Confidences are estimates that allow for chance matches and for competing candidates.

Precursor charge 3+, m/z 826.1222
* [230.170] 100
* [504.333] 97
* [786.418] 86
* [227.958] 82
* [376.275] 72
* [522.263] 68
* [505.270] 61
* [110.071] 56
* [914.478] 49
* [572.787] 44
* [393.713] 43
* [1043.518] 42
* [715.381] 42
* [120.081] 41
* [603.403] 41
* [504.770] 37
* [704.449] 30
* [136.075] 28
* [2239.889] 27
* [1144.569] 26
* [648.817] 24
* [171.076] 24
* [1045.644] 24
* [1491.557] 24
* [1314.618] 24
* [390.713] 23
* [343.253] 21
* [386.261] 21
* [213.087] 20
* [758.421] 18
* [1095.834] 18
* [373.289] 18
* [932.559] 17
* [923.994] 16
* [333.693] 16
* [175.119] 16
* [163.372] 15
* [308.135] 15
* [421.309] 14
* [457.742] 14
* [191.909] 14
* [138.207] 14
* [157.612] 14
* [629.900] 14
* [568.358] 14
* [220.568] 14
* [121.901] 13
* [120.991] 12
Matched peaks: y1 +K(tmt) = 376.275, y2 +Q = 504.333, y3 +V = 603.403, y4 +T = 704.449, y6 +VE = 932.559, y7 +I = 1045.644, b1 +(tmt)-L = 343.253, b5 = 715.381, b6 +A = 786.418, b7 +Q = 914.478, b8 +E = 1043.518, b9 +T = 1144.569, a6 = 758.421, cleaved tag = 230.170
Best candidate: (tmt)-LADEGAQETSTVIVETVQK(tmt)
P(correct): 99%
Modifications: a TMT 6/10/11-plex tag on the N-terminus and a TMT 6/10/11-plex tag on K19 | Elemental formula: C101[13C]8H184N24[15N]2O38 | Monoisotopic mass: 2475.3474 Da | Precursor error: -1.1 ppm | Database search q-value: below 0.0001 | Precursor neutral mass: 2475.345 Da

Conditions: The sample is from Drosophila melanogaster. Sample conditions: material: embryos; time: 18-24 h after egg laying; extract: anti-HA immunoprecipitation; mixed conditions: BRWD3-HA IP and Oregon-R control IP, 3 replicates each. Proteins were digested with trypsin. For these measurements the instrument was Orbitrap Fusion and fragmentation was done by HCD.